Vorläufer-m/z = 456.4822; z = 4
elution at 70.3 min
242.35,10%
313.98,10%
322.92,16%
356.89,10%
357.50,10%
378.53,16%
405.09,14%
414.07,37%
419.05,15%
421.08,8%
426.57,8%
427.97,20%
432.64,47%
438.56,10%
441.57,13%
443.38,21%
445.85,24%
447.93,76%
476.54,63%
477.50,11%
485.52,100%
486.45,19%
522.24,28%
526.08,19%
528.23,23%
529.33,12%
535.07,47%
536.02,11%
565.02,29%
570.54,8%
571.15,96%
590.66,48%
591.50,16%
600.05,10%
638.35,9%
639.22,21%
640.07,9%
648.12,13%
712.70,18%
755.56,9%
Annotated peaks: 242.35: b2; 322.92: b6++; 356.89: y6++ or y9+++; 427.97: b8++; 432.64: y11+++; 485.52: y8++; 535.07: y9++; 590.66: y10++; 648.12: y11++
Sequences that fit:
#1 LKGTEDE[Dehydrated]VEKYSESVK: uncertain, 40%
#2 LKGTED[Dehydrated]EVEKYSESVK: outside chance, 20%
#3 LKGTEDEVE[Dehydrated]KYSESVK: outside chance, 5%
#4 LKGTEDEVEKYSE[Dehydrated]SVK: outside chance, 5%
#5 anything else: outside chance, 30%

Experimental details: The sample originates from Homo sapiens. Sample conditions: material: carotid atherosclerotic plaque tissue; clinical group: carotid atherosclerosis; method: SDS-PAGE in-gel tryptic digest, label-free LC-MS/MS; fraction: gel band 14. The proteins were cleaved with trypsin. Fragmented by CID. Fragment masses are of low resolution, good to about 0.5 m/z.